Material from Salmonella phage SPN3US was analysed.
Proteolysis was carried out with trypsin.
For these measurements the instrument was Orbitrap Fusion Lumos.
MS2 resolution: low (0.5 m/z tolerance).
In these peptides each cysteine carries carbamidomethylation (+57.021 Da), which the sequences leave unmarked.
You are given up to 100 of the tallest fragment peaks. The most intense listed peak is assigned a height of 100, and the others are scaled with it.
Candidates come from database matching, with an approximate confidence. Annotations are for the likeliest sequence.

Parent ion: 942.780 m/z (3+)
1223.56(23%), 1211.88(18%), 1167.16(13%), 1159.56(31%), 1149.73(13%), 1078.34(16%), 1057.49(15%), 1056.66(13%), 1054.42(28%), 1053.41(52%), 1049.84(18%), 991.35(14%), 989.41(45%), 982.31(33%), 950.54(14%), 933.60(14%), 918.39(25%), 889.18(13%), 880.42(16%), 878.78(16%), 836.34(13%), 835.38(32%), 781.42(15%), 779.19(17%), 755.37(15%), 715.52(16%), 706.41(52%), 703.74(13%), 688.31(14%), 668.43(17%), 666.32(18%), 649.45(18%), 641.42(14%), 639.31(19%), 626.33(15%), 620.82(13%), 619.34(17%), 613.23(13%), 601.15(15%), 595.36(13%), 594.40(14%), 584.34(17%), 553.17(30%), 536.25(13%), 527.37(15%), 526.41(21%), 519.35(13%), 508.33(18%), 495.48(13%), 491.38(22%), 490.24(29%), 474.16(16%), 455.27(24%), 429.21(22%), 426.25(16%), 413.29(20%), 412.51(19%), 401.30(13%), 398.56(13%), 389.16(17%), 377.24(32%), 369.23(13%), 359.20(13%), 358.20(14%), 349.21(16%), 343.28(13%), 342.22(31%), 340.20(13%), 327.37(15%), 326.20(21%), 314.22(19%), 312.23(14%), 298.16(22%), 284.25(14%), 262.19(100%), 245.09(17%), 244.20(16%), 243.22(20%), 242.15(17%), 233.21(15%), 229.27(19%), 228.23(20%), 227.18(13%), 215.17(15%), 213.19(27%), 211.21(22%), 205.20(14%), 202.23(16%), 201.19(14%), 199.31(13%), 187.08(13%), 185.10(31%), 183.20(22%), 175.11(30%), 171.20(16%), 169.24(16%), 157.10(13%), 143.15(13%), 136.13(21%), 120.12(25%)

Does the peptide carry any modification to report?
Yes; oxidation on M19.

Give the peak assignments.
{"y1": 175.11, "y2": 262.19, "y3": 377.24, "y4": 490.24, "y5": 619.34, "y6": 706.41, "y7": 835.38, "y8": 982.31, "y9": 1053.41, "y11": 1223.56, "y17++": 918.39, "b5": 553.17, "b6": 666.32, "b7": 781.42, "y1-H2O": 157.10, "y2-NH3": 245.09, "y6-H2O": 688.31, "b2-H2O": 187.08, "b4-NH3": 389.16, "b5-NH3": 536.25, "imm F": 120.12, "y7 isotope": 836.34, "y9 isotope": 1054.42}

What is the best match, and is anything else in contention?
GFSNFIDPLSPDELAGLAM(ox)ESEIDSR
Probability correct: 99%
Not ruled out: -

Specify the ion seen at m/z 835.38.
The peak at m/z 835.38 belongs to y7, i.e. the last 7 residues (ESEIDSR), charge 1+.

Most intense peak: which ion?
The peak at m/z 262.19 is assigned to y2, which represents the last 2 residues (SR), charge 1+.